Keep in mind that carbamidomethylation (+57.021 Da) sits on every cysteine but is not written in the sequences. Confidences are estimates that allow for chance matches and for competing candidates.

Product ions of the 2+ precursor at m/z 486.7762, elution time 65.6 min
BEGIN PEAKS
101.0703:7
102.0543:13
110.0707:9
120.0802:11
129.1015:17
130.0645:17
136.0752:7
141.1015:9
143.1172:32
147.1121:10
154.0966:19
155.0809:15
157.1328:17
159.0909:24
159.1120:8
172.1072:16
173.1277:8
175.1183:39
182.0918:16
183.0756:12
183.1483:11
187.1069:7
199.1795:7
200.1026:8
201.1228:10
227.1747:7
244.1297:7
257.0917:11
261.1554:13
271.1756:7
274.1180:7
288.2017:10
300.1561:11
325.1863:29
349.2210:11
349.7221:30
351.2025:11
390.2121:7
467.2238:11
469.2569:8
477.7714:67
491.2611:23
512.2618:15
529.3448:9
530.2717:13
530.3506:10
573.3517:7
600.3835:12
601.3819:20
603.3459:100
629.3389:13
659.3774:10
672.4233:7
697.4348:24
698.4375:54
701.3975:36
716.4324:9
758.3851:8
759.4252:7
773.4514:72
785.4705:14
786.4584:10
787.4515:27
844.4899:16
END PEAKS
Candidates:
1. QAGIDSLLR - very high
PTMs: none
Chemical formula: C41H73N13O14
Theoretical neutral mass: 971.5400 Da
Mass error: -2.2 ppm
Backbone bonds with an ion: 6 of 8
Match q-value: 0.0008
Organism: Homo sapiens
Observed mass: 971.538 Da
Peak labels: 603.3459 = y5, 773.4514 = y7, 477.7714 = parent-H2O 2+, 175.1183 = y1, 182.0918 = b2-H2O, 844.4899 = y8, 172.1072 = a2, 183.0756 = b2-NH3, 467.2238 = b5-H2O, 288.2017 = y2, 716.4324 = y6, 200.1026 = b2, 271.1756 = y2-NH3, 101.0703 = a1

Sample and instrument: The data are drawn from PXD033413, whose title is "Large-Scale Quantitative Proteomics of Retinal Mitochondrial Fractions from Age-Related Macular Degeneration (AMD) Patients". Derived from Homo sapiens. Protease used: trypsin. Tandem mass spectra were obtained on Orbitrap Fusion Lumos.